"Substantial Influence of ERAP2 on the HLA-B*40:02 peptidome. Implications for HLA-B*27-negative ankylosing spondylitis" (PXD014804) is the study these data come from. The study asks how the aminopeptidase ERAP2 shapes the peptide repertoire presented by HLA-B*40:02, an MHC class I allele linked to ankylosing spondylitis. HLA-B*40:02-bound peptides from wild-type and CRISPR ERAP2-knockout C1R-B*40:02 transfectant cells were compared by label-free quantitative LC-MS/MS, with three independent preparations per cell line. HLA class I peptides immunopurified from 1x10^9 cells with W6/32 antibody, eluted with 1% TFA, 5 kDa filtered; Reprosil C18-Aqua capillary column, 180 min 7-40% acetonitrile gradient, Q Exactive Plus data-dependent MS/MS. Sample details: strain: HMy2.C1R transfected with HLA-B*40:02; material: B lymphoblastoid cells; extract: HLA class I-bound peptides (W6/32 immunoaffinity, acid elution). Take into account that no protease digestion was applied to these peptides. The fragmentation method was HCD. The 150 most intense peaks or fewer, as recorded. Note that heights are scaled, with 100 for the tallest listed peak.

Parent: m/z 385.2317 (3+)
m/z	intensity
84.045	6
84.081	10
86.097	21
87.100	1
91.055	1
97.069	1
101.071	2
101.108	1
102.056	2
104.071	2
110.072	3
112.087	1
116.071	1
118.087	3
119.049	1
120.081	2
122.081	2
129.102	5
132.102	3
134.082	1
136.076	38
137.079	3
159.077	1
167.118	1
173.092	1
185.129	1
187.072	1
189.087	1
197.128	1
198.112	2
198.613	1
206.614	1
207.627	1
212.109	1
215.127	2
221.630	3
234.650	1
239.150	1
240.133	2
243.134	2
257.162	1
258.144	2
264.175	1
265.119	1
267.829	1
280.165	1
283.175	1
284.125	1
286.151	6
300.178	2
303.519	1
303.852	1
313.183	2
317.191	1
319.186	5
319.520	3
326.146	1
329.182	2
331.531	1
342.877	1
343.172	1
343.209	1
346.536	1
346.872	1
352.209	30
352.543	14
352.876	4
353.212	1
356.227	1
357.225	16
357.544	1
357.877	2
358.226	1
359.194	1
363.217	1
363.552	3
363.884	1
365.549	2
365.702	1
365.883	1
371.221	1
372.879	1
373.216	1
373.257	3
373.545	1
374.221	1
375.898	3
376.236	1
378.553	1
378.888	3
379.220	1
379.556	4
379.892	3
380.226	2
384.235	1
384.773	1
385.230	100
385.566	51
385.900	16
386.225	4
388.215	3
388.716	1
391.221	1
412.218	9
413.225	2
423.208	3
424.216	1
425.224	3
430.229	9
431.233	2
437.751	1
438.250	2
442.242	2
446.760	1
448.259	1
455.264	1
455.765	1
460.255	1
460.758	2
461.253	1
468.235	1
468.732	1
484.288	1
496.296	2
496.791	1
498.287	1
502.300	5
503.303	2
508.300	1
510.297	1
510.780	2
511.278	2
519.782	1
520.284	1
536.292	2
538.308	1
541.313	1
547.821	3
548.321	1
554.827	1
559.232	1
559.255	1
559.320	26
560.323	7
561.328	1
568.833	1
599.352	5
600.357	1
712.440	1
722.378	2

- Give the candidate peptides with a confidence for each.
  RERIPERVV - confident

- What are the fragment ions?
  385.230: p^3
385.566: p^3+i
86.097: imm L/I
385.900: p^3+2i
84.045: imm E-18
286.151: b2
502.300: y4
599.352: y5
379.556: p-17^3
118.087: y1
373.257: y3
379.892: p-17^3+i
425.224: b3-17
221.630: b3^2
460.758: b7-17^2
503.303: y4+i
102.056: imm E
300.178: y5^2
380.226: p-17^3+2i
600.357: y5+i
538.308: b4-17
712.440: y6
510.297: b8-17^2
356.227: y3-17
391.221: b6^2
112.087: imm R-17
484.288: y4-18
87.100: imm L/I+i

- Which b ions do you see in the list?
  b2, b3 and b6.

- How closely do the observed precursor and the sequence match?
  Error in ppm: +0.5 (calculated m/z 385.2315).

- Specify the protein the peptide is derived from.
  Catalase (CAT, P04040), residues 66 to 74 (not unique: other genes encoding it, 1).